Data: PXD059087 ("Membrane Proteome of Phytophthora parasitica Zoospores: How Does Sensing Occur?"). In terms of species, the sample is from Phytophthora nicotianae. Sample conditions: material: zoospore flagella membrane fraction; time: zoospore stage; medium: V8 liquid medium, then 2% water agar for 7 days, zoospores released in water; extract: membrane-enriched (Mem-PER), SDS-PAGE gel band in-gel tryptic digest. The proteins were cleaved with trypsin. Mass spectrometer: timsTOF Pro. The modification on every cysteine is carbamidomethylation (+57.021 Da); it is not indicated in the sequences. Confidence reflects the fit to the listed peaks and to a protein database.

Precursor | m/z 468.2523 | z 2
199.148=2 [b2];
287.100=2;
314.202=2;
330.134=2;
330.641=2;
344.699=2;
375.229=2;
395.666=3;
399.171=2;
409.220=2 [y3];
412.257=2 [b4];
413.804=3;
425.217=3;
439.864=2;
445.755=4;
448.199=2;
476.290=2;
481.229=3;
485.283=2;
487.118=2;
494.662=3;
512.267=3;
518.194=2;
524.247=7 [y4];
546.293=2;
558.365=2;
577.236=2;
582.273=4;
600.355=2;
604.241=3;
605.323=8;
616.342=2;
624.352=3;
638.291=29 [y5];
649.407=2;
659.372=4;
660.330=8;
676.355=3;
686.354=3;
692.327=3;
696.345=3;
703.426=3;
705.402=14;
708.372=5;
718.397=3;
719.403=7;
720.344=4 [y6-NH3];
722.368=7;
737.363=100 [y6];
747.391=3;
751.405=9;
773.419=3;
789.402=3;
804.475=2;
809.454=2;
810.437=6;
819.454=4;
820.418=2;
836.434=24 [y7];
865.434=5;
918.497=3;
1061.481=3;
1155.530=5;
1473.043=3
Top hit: VVVNDFSR
P(correct): 99%
Modifications: none
Chemical formula: C41H66N12O13
Share of listed intensity explained: 46%
Order not fixed by the main ion series: F6-R8